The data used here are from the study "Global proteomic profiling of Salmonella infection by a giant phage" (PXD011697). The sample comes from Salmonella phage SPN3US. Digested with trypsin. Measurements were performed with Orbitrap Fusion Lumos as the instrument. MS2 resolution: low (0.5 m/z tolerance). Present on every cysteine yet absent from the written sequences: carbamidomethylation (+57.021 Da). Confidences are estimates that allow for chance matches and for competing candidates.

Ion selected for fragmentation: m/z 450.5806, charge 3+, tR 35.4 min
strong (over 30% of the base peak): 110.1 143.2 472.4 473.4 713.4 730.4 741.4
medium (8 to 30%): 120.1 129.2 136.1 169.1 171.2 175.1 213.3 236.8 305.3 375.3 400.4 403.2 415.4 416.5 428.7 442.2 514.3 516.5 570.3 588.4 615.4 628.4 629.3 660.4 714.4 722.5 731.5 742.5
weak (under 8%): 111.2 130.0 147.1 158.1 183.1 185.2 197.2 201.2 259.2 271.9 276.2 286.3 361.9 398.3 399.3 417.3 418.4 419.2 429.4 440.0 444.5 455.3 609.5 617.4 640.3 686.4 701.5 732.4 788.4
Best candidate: RIEN[+0.9840]GGLHPVTR
Certainty: 0.90
Monoisotopic mass: 1348.7211 Da | Measured neutral mass: 1348.720 Da
Identified fragments: 110.1 -> imm. H, 129.2 -> a1, 136.1 -> b2²⁺, 158.1 -> y1-NH3, 175.1 -> y1, 236.8 -> y4²⁺, 259.2 -> y2-NH3, 276.2 -> y2, 286.3 -> b5²⁺, 305.3 -> y5²⁺, 361.9 -> y6²⁺, 375.3 -> y3, 440.0 -> b8²⁺, 455.3 -> y4-NH3, 472.4 -> y4, 473.4 -> y4 M+1, 514.3 -> b4, 588.4 -> b11²⁺ or y11-H2O²⁺, 609.5 -> y5, 628.4 -> b6, 722.5 -> y6, 741.4 -> b7